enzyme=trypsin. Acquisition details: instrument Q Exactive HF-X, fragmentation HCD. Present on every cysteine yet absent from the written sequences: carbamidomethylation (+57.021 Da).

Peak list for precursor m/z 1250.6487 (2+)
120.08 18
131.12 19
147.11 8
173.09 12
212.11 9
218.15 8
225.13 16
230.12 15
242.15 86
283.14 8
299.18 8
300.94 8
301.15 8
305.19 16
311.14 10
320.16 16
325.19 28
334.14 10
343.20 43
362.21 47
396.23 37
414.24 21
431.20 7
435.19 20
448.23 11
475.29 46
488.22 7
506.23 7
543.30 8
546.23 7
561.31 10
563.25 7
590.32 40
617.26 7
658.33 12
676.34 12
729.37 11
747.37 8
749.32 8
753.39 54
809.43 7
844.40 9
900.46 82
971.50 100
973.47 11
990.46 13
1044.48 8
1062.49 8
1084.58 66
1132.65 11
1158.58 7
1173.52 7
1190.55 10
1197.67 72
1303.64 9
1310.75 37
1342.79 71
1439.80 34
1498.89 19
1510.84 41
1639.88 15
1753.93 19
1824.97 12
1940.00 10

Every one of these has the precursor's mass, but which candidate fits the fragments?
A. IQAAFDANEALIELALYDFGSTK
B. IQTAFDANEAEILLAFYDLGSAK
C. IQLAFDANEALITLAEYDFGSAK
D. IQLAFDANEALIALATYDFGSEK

Best fit: B

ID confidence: 99%
Labelled peaks: 971.50 [y9] | 242.15 [b2] | 900.46 [y8] | 1197.67 [y11] | 1084.58 [y10] | 753.39 [y7] | 362.21 [y4] | 475.29 [y5] | 343.20 [b3] | 1510.84 [y14] | 590.32 [y6] | 1310.75 [y12] | 396.23 [b4-H2O] | 1439.80 [y13] | 325.19 [b3-H2O] | 414.24 [b4] | 435.19 [int TAFD] | 1753.93 [y16] | 120.08 [Imm-F] | 320.16 [int TAF] | 305.19 [y3] | 225.13 [b2-NH3] | 1639.88 [y15] | 230.12 [int QT] | 990.46 [b9] | 676.34 [b6] | 173.09 [int TA] | 658.33 [b6-H2O] | 1824.97 [y17] | 729.37 [b7-H2O] | 1190.55 [b11] | 334.14 [int AFD] | 1940.00 [y18] | 561.31 [b5] | 1303.64 [b12] | 212.11 [int QT-H2O] | 844.40 [b8-NH3] | 218.15 [y2] | 747.37 [b7] | 543.30 [b5-H2O] | 283.14 [int QTA-H2O] | 301.15 [int QTA] | 1044.48 [b10-NH3] | 147.11 [y1] | 1173.52 [b11-NH3]